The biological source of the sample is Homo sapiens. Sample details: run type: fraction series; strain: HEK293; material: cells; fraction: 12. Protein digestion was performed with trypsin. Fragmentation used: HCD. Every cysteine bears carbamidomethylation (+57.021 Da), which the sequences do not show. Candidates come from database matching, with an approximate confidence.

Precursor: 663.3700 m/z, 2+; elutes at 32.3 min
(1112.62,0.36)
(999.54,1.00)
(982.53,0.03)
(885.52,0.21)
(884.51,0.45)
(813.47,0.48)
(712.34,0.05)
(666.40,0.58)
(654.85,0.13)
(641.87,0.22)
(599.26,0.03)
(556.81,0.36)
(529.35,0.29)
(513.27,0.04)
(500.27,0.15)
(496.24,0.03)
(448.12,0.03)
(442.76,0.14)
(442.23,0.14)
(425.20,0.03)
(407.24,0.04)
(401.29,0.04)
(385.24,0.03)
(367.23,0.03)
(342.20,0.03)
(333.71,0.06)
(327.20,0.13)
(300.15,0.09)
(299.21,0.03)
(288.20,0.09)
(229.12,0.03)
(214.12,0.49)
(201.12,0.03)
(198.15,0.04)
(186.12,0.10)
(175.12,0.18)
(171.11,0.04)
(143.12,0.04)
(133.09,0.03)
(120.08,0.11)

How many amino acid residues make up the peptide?
Residues: 11.

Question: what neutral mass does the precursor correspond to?
The value is 1324.725 Da, the product of (m/z − 1.00728) and 2.

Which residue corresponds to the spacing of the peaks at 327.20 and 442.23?
The gap amounts to 115.03; the matching residue is aspartate (D) at residue mass 115.03.

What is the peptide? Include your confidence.
[Carbamyl]-GIIDAFHQIIR
Match confidence: 0.99
Lower-ranked matches: n/a

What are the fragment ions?
175.12 [y1], 288.20 [y2], 401.29 [y3], 529.35 [y4], 666.40 [y5], 333.71 [y5(2+)], 813.47 [y6], 407.24 [y6(2+)], 884.51 [y7], 442.76 [y7(2+)], 999.54 [y8], 500.27 [y8(2+)], 1112.62 [y9], 556.81 [y9(2+)], 214.12 [b2], 327.20 [b3], 442.23 [b4], 513.27 [b5], 186.12 [a2], 299.21 [a3], 654.85 [prec-NH3(2+)], 201.12 [internal ID-CO], 229.12 [internal ID], 300.15 [internal IDA], 342.20 [internal IID], 120.08 [imm F]

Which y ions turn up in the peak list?
y1, y2, y3, y4, y5, y6, y7, y8 and y9.

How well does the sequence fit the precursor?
+0.2 ppm, based on a calculated m/z of 663.3699.

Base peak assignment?
m/z: 999.54 | Ion: y8 | Description: the last 8 residues (DAFHQIIR), charge 1+